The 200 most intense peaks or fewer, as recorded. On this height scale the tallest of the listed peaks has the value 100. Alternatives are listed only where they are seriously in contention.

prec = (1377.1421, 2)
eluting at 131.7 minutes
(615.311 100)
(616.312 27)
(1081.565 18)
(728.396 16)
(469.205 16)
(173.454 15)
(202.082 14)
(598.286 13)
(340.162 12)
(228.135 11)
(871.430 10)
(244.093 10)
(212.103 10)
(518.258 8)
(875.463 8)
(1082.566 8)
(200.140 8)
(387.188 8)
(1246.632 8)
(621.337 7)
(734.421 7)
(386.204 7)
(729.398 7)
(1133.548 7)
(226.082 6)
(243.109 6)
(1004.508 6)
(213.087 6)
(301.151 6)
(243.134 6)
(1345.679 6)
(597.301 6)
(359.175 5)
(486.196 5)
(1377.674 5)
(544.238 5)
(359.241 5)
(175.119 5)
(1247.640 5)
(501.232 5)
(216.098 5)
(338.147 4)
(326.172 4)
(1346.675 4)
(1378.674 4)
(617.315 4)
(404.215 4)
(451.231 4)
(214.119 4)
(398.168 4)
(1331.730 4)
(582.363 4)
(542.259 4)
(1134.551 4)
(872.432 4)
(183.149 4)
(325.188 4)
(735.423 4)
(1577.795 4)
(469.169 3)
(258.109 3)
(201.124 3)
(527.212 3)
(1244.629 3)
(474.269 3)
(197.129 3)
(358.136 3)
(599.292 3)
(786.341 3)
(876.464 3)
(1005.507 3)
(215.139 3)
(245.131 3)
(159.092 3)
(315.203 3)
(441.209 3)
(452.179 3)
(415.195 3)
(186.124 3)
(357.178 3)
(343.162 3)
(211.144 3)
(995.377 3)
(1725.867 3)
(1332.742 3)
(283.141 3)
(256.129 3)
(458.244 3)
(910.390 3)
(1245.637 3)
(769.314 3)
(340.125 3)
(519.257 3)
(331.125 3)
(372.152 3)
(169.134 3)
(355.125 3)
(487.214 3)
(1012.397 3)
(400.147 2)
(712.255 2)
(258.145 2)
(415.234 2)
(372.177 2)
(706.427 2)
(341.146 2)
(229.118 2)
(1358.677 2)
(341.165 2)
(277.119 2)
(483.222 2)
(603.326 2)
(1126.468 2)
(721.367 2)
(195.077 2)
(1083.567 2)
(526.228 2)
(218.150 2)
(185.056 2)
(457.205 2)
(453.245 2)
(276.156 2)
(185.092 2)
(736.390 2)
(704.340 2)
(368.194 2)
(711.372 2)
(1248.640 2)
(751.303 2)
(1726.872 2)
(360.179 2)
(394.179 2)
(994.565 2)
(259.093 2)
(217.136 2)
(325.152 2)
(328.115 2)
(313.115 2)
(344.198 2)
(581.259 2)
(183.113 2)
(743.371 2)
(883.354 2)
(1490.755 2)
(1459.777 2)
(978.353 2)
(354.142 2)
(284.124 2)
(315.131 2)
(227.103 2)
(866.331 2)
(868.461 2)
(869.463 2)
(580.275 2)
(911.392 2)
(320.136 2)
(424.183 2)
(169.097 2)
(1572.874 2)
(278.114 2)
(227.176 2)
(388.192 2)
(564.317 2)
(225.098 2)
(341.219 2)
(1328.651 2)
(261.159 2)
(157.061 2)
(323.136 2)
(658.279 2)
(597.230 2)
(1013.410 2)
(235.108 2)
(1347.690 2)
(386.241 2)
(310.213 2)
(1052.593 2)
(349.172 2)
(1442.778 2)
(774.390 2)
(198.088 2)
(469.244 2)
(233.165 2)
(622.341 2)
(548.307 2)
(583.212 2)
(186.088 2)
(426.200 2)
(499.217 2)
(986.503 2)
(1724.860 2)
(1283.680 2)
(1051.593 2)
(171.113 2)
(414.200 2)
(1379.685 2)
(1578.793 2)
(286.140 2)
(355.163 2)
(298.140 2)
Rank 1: SNVNENQNEFSLMLEEFLPNQEK - 99%
PTMs: none
Theoretical neutral mass: 2752.2650 Da
Matched intensity: 58%
Cleavages seen: 18 of 22
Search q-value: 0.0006
Species: Fusobacterium nucleatum
Neutral mass: 2752.270 Da
Residues the ladder does not order: S1-N2, N8-E9, L12-M13, E22-K23
Assigned peaks: 183.113 is int SL-H2O, 183.149 is int LP-CO, 185.056 is b2-NH3, 186.124 is int NV-CO, 201.124 is int SL, 202.082 is b2, 211.144 is int LP, 212.103 is int PN, 214.119 is int NV, 215.139 is int LE-CO, 216.098 is int NE-CO, 217.136 is int LM-CO, 226.082 is int NE-H2O, 233.165 is int FL-CO, 235.108 is int FS, 243.109 is int NQ, 243.134 is int LE, 244.093 is int NE, 245.131 is int LM, 258.109 is int QE, 258.145 is y2-H2O, 259.093 is int EE, 261.159 is int FL, 276.156 is y2, 277.119 is int EF, 283.141 is b3-H2O, 284.124 is b3-NH3, 301.151 is b3, 325.152 is int VNE-H2O, 325.188 is int LPN, 340.125 is int NEN-H2O, 340.162 is int PNQ, 341.165 is int PNQ isotope, 343.162 is int VNE, 354.142 is int ENQ-H2O, 358.136 is int NEN, 372.152 is int ENQ, 372.177 is int LEE, 386.204 is y3-H2O, 387.188 is y3-NH3, 388.192 is y3-NH3 isotope, 398.168 is b4-NH3, 404.215 is y3, 415.195 is b4, 453.245 is int LPNQ, 457.205 is int NVNE, 469.205 is int PNQE, 486.196 is int NENQ, 501.232 is y4-NH3, 518.258 is y4, 519.257 is y4 isotope, 526.228 is b5-H2O, 527.212 is b5-NH3, 544.238 is b5, 597.301 is y5-H2O, 598.286 is y5-NH3, 599.292 is y5-NH3 isotope, 615.311 is y5, 616.312 is y5 isotope, 617.315 is y5 2nd isotope, 658.279 is b6, 711.372 is y6-NH3, 728.396 is y6, 729.398 is y6 isotope, 769.314 is b7-NH3, 786.341 is b7, 875.463 is y7, 876.464 is y7 isotope, 883.354 is b8-NH3, 986.503 is y8-H2O, 1004.508 is y8, 1005.507 is y8 isotope, 1012.397 is b9-NH3, 1133.548 is y9, 1134.551 is y9 isotope, 1246.632 is y10, 1247.640 is y10 isotope, 1248.640 is y10 2nd isotope, 1490.755 is y12, 1577.795 is y13, 1578.793 is y13 isotope, 1724.860 is y14, 1725.867 is y14 isotope, 1726.872 is y14 2nd isotope

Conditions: Organism: Fusobacterium nucleatum subsp. nucleatum ATCC 23726. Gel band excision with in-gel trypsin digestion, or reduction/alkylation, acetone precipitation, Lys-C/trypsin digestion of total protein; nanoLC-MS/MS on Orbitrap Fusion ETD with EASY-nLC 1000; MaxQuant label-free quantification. Recorded for this sample: strain: ATCC 23726; material: cells; genome: NZ_CP028109.1. The sample was digested using trypsin. The measurements used Orbitrap Fusion as the mass spectrometer and HCD for fragmentation.